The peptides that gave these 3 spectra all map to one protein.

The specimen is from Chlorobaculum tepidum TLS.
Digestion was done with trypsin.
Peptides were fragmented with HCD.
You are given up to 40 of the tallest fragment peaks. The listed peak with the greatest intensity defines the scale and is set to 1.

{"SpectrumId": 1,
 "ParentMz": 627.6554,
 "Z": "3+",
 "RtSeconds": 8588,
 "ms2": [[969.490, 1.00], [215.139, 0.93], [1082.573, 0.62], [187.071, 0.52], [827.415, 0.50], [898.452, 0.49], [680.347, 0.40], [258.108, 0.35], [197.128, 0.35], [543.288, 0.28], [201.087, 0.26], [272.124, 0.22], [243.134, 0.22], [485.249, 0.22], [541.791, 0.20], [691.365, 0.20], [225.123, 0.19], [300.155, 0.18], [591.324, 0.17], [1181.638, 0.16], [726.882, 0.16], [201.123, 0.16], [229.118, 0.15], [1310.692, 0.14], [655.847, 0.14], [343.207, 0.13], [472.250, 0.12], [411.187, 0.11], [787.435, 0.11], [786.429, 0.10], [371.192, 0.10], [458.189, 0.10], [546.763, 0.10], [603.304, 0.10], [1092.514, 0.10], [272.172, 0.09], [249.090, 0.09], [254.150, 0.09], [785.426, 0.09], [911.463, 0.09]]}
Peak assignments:
y2: 272.172
y3: 343.207
y4: 472.250
y5: 543.288
y6: 680.347
y7: 827.415
y8: 898.452
y9: 969.490
y9^2+: 485.249
y10: 1082.573
y10^2+: 541.791
y11: 1181.638
y11^2+: 591.324
y12: 1310.692
y12^2+: 655.847
y13^2+: 691.365
y14^2+: 726.882
b2: 243.134
b3: 300.155
b2-H2O: 225.123
b4-H2O: 411.187
a2: 215.139
internal GE: 187.071
internal EA: 201.087
internal EV-CO: 201.123
internal EV: 229.118
internal GEA: 258.108
internal EAA: 272.124
internal IGEA: 371.192
Ranking:
- EIGEAAEVIAAFHAEAPR (99%)

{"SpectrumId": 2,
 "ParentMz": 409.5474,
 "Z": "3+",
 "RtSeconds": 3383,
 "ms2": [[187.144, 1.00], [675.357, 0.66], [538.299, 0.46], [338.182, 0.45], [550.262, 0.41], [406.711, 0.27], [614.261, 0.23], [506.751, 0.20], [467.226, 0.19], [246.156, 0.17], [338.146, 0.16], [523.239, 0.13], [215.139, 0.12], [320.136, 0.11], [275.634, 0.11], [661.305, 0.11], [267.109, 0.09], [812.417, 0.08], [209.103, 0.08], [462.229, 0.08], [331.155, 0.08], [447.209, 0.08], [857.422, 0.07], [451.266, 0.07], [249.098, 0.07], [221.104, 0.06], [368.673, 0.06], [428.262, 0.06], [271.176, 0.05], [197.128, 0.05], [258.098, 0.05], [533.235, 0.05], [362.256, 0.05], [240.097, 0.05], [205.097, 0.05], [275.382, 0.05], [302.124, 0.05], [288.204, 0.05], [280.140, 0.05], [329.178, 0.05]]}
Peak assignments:
y2: 288.204
y3: 451.266
y4: 538.299
y5: 675.357
y5^2+: 338.182
y6: 812.417
y6^2+: 406.711
y8^2+: 506.751
b2: 215.139
y2-NH3: 271.176
y5-H2O^2+: 329.178
y7-H2O^2+: 462.229
b2-H2O: 197.128
a2: 187.144
internal EH-H2O: 249.098
internal EH: 267.109
internal AEH-H2O: 320.136
internal AEH: 338.146
Ranking:
- TLAEHHSYIR (99%)

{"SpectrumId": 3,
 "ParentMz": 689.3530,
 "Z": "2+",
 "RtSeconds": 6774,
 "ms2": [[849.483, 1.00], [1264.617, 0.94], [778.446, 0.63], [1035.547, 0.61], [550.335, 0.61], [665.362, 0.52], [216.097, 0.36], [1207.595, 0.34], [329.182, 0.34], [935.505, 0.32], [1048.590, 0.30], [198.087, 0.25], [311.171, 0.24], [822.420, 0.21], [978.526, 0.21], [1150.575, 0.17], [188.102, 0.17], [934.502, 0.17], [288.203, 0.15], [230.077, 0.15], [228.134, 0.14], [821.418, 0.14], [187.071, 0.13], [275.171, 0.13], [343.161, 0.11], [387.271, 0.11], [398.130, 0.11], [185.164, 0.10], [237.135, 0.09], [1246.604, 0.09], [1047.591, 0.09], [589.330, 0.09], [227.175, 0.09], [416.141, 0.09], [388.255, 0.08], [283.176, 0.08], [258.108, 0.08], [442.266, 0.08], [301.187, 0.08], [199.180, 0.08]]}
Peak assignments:
y2: 288.203
y3: 387.271
y4: 550.335
y5: 665.362
y6: 778.446
y7: 849.483
y8: 978.526
y9: 1035.547
y10: 1150.575
y11: 1207.595
y12: 1264.617
b3: 228.134
b4: 343.161
y12-H2O: 1246.604
internal GE: 187.071
internal GGD: 230.077
internal GEA: 258.108
Ranking:
- IGGDGEAIDYVIR (99%)
Likely also present: NTIIIMTSNIGAK/2 at m/z 688.39, with b2 216.097, y3 275.171, b3 329.182, y4 388.255, b4 442.266, y6 589.330, y8 821.418, y9 934.502, y10 1047.591

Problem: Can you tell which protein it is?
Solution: Aminoglycoside phosphotransferase domain-containing protein (CT0831, Q8KE59).

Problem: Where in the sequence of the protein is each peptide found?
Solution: IGGDGEAIDYVIR (93-105), EIGEAAEVIAAFHAEAPR (128-145), TLAEHHSYIR (316-325).

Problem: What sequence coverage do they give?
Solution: In residues: 41 of 515, or 8%.